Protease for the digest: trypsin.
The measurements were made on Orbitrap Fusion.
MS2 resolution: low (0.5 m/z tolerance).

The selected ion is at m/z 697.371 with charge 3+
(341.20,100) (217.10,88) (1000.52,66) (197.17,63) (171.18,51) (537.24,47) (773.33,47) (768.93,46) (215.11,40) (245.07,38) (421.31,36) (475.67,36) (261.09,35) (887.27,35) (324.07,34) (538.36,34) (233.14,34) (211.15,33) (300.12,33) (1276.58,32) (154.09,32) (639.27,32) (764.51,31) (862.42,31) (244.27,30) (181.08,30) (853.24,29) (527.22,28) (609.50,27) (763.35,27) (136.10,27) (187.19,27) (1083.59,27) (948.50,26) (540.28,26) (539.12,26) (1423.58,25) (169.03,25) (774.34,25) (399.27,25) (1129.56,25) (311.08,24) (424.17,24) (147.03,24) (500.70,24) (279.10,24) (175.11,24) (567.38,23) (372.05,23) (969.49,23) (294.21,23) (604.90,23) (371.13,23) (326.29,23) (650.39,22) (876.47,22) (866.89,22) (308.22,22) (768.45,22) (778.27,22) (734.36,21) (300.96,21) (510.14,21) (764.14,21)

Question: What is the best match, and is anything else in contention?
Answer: DENPVLFFEHVLLYNLK [almost certain]

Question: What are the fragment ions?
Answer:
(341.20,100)[unknown] (217.10,88)[a2+] (1000.52,66)[unknown] (197.17,63)[unknown] (171.18,51)[unknown] (537.24,47)[y4+] (773.33,47)[unknown] (768.93,46)[unknown] (215.11,40)[unknown] (245.07,38)[b2+] (421.31,36)[unknown] (475.67,36)[unknown] (261.09,35)[unknown] (887.27,35)[unknown] (324.07,34)[unknown] (538.36,34)[unknown] (233.14,34)[unknown] (211.15,33)[unknown] (300.12,33)[unknown] (1276.58,32)[unknown] (154.09,32)[unknown] (639.27,32)[unknown] (764.51,31)[unknown] (862.42,31)[y7+] (244.27,30)[unknown] (181.08,30)[unknown] (853.24,29)[unknown] (527.22,28)[a5+] (609.50,27)[unknown] (763.35,27)[y6+] (136.10,27)[immonium Y] (187.19,27)[unknown] (1083.59,27)[unknown] (948.50,26)[unknown] (540.28,26)[unknown] (539.12,26)[unknown] (1423.58,25)[unknown] (169.03,25)[unknown] (774.34,25)[unknown] (399.27,25)[unknown] (1129.56,25)[unknown] (311.08,24)[unknown] (424.17,24)[unknown] (147.03,24)[y1+] (500.70,24)[y8++] (279.10,24)[unknown] (175.11,24)[unknown] (567.38,23)[unknown] (372.05,23)[unknown] (969.49,23)[unknown] (294.21,23)[unknown] (604.90,23)[unknown] (371.13,23)[unknown] (326.29,23)[unknown] (650.39,22)[y5+] (876.47,22)[unknown] (866.89,22)[y14++] (308.22,22)[unknown] (768.45,22)[y12++ or b13-H2O++] (778.27,22)[unknown] (734.36,21)[unknown] (300.96,21)[unknown] (510.14,21)[unknown] (764.14,21)[unknown]

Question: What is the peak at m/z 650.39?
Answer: m/z 650.39 corresponds to y5+, i.e. the last 5 residues (LYNLK), charge 1+.

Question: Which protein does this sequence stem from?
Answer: Transketolase, central region (Tery_5078, Q10UU3), residues 164 to 180.

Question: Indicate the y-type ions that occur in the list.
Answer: y1, y4, y5, y6, y7, y8 and y14.

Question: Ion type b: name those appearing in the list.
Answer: b2.